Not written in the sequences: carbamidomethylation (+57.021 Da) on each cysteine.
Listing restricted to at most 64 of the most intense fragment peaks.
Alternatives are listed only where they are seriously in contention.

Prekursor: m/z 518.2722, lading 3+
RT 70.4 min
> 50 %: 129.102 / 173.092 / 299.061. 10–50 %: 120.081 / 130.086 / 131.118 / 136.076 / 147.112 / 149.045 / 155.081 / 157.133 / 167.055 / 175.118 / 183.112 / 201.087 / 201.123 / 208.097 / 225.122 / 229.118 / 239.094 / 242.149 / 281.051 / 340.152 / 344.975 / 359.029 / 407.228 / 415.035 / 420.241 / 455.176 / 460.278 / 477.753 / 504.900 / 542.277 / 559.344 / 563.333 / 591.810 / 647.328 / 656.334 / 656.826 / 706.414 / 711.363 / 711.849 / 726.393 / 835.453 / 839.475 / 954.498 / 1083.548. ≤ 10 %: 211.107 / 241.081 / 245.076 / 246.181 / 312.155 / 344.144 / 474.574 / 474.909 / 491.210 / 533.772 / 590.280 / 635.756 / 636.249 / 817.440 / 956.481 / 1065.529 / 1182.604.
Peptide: LQEVEDLYRPYK
Reliability: 99%
Other candidates: n/a
Mods: none
Calculated monoisotopic mass: 1551.7933 Da
Share of listed intensity explained: 41%
Taxon: Bacillus atrophaeus
Ion assignments:
  129.102 y1-H2O
  130.086 y1-NH3
  136.076 imm Y
  147.112 y1
  225.122 b2-NH3
  242.149 b2
  344.144 int(VED)
  407.228 y3
  420.241 y6^2
  477.753 y7^2
  542.277 y8^2
  563.333 y4
  591.810 y9^2
  647.328 y10-H2O^2
  656.334 y10^2
  711.849 y11-NH3^2
  726.393 y5
  839.475 y6
  954.498 y7
  1065.529 y8-H2O
  1083.548 y8
  1182.604 y9

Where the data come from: The origin of the sample is Bacillus atrophaeus ATCC 9372. Sample conditions: strain: ATCC 9372; material: spores; extract: SDS-PAGE single band, trypsin digest. Digested with trypsin. Instrument for these spectra: Q Exactive HF.